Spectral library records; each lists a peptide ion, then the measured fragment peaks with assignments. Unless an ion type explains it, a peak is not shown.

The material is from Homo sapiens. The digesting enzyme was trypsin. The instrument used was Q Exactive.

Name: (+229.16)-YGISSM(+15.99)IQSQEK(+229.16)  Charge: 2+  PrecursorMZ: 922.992
230.1703|100 [whole tag]
365.2390|21 [a1]
376.2762|26 [y1]
393.2336|20 [b1]
422.2609|5 [a2]
450.2551|26 [b2]
505.3188|12 [y2]
535.3448|16 [a3]
563.3399|17 [b3]
616.3496|9 [y3-17]
633.3770|9 [y3]
650.3735|8 [b4]
709.4102|8 [a5]
719.3936|6 [b5-18]
720.4106|15 [y4]
737.4050|16 [b5]
820.4442|15 [b6-64]
830.4515|4 [y5-18]
848.4693|12 [y5]
884.4401|7 [b6]
933.5200|7 [b7-64]
961.5471|5 [y6]
1044.5887|4 [y7-64]
1061.5912|10 [b8-64]
1131.6156|4 [y8-64]
1148.6108|4 [b9-64]
1218.6565|7 [y9-64]
1388.7590|5 [y11-64]
Conf.: confident

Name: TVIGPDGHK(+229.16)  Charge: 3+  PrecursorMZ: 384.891
110.0713|21 [imm(H)]
155.0815|6 [internal GP]
167.0927|5 [internal GH-28]
173.1285|100 [a2]
185.0920|4 [internal PD-28]
195.0876|7 [internal GH]
201.1233|9 [b2]
213.0869|10 [internal PD]
230.1702|30 [whole tag]
270.1085|10 [internal GPD]
310.1146|2 [internal DGH]
327.1296|2 [internal GPDG]
376.2756|57 [y1]
407.1665|2 [internal PDGH]
495.3229|2 [y2-18]
513.3342|35 [y2]
570.3559|35 [y3]
667.3722|4 [y4-18]
685.3824|27 [y4]
764.4249|4 [y5-18]
782.4355|10 [y5]
821.4457|4 [y6-18]
839.4567|15 [y6]
Conf.: confident

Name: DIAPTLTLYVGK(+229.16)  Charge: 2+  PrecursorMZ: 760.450
136.0760|6 [imm(Y)]
141.1025|5 [internal AP-28]
169.0975|5 [internal AP]
171.1132|15 [internal PT-28]
181.0973|33 [internal PT-18]
187.1444|8 [internal TL-28]
197.1286|5 [internal TL-18]
199.1078|24 [internal PT]
201.1234|56 [a2]
215.1393|11 [internal TL]
229.1185|28 [b2]
230.1704|38 [whole tag]
249.1589|3 [internal LY-28]
252.1347|12 [internal APT-18]
270.1452|8 [internal APT]
277.1544|2 [internal LY]
282.1453|5 [b3-18]
294.1811|23 [internal PTL-18]
298.1767|6 [internal TLT-18]
300.1559|6 [b3]
312.1920|9 [internal PTL]
316.1877|4 [internal TLT]
376.2758|21 [y1]
413.2396|12 [internal PTLT]
433.2972|100 [y2]
480.2466|3 [b5-18]
526.3228|3 [internal PTLTL]
532.3658|70 [y3]
689.3860|2 [internal PTLTLY]
694.4237|2 [y11-17^2+]
695.4293|84 [y4]
808.5136|38 [y5]
891.5467|2 [y6-18]
909.5610|48 [y6]
1022.6440|11 [y7]
1123.6918|6 [y8]
1220.7449|8 [y9]
Conf.: confident